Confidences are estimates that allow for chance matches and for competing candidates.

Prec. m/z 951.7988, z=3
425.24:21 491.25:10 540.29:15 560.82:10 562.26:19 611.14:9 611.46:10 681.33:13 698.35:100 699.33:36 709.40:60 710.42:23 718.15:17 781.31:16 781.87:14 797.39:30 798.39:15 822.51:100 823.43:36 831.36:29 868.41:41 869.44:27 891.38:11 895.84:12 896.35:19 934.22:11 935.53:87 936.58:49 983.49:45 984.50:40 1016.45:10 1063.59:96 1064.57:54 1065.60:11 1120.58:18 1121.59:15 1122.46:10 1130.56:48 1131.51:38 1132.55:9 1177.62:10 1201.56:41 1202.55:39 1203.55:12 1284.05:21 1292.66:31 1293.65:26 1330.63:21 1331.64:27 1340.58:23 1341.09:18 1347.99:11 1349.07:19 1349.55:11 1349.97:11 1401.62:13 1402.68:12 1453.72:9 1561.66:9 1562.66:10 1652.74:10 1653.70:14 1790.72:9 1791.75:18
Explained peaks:
425.24  y3 +HIR
540.29  y4 +D
698.35  y6 +SA
797.39  y7 +V
868.41  y8 +A
983.49  y9 +D
1130.56  y10 +F
1201.56  y11 +A
1330.63  y12 +E
1401.62  y13 +A
1561.66  y14 +C[+57.0215]
781.31  y14(2+)
1790.72  y17 +GGD
896.35  y17(2+)
1016.45  y19(2+) +LQ
491.25  b2 +[+304.2071]-GE
562.26  b3 +A
709.40  b4 +F
822.51  b5 +L
935.53  b6 +L
1063.59  b7 +Q
1120.58  b8 +G
560.82  b8(2+)
1177.62  b9 +G
1292.66  b10 +D
1652.74  b13 +C[+57.0215]AE
1284.05  b22(2+)
1340.58  b23(2+) +I
681.33  y6-NH3 or a4
699.33  y6+i
710.42  b4+i
798.39  y7+i
823.43  b5+i
869.44  y8+i
936.58  b6+i
1064.57  b7+i
1121.59  b8+i
1131.51  y10+i
1202.55  y11+i
1293.65  b10+i
1402.68  y13+i
1562.66  y14+i
Candidates, best first: {"[+304.2071]-GEAFLLQGGDC[+57.0215]AEAFDAVSADHIR": 0.99}
Modifications: a TMTpro tag on the N-terminus and carbamidomethylation on C11 | Calculated mass: 2852.3724 Da | Mass error: +0.8 ppm | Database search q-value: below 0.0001 | Measured neutral mass: 2852.375 Da

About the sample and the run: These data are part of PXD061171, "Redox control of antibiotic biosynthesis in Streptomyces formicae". Material from Streptomyces formicae was analysed. Sample conditions: material: whole-cell biomass; medium: SFM agar; time: 5 days growth. Digestion: trypsin. Spectra were recorded on Orbitrap Eclipse using CID fragmentation. Fragment tolerance: 0.5 m/z.